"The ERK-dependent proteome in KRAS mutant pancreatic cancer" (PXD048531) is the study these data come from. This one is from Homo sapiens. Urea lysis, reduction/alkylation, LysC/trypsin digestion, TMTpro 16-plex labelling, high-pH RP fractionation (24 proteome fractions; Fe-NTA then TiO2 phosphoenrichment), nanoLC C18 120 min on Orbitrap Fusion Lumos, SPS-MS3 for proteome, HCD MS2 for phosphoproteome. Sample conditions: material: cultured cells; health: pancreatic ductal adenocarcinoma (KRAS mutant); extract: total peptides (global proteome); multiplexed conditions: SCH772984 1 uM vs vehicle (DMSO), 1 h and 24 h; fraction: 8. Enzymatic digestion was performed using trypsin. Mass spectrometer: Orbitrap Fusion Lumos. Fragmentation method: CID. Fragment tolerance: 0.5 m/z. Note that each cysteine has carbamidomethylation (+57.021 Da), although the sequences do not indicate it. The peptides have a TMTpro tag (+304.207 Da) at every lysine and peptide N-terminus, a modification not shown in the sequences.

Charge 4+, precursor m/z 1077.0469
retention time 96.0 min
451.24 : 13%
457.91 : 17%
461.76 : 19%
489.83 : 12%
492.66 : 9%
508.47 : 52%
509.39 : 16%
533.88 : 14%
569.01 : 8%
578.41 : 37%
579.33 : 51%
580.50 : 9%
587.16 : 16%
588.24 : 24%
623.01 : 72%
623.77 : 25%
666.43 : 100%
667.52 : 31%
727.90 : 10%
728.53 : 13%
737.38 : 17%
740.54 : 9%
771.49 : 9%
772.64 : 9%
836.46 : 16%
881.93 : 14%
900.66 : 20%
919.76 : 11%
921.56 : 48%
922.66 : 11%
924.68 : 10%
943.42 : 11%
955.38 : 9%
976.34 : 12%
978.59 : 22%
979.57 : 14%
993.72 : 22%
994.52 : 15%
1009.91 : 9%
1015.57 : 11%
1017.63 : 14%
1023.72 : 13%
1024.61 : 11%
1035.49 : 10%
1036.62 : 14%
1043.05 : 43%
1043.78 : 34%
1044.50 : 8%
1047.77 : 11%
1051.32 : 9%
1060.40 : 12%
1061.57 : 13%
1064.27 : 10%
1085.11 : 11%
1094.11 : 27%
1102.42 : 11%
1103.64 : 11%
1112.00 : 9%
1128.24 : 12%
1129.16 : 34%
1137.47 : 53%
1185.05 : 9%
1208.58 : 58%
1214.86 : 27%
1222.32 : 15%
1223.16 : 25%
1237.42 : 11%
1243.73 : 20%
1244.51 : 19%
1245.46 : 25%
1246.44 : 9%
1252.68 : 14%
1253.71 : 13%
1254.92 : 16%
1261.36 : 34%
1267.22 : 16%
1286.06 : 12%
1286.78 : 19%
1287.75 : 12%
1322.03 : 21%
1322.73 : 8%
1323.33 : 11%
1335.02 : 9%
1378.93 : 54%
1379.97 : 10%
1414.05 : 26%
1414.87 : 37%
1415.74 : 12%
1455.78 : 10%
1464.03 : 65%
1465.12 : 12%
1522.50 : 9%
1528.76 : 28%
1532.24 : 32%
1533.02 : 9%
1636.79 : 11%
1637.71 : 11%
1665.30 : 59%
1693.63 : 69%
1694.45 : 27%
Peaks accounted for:
mz,ion
451.24,y(1) +K
508.47,y(2) +G
579.33,y(3) +A
666.43,y(4) +S
737.38,y(5) +A
921.56,y(7) +PS
978.59,y(8) +G
1035.49,y(9) +G
569.01,y(10) 2+ +T
740.54,y(13) 2+ +VED
457.91,b(7) 2+
623.01,b(11) 2+
727.90,b(13) 2+ +PL
771.49,b(14) 2+ +S
900.66,b(16) 2+ +EE
993.72,b(18) 2+ +GE
1043.05,b(19) 2+ +V
1137.47,b(21) 2+ +TS
1222.32,b(23) 2+ +GL
1286.06,b(24) 2+ +Q
1322.03,b(25) 2+ +A
1414.05,b(27) 2+ +LA
1128.24,b(21)-H2O 2+
509.39,y(2) iso1
580.50,y(3) iso1
667.52,y(4) iso1
922.66,y(7) iso1
979.57,y(8) iso1
Putative IDs:
1. GHGDTAASTAAPLSEEGEVTSGLQALAVEDTGGPSASAGK - almost certain
Theoretical neutral mass: 4304.1541 Da; Precursor error: +1.0 ppm; Matched intensity: 35%; Backbone bonds with an ion: 21 of 39; From protein: PAXIP1-associated glutamate-rich protein 1 (PAGR1, Q9BTK6); Species: Homo sapiens; Residues the ladder does not order: G1-A7, S8-A11, P12-L13, G17-E18, T20-S21, G22-L23, L26-A27, V28-D30, P34-S35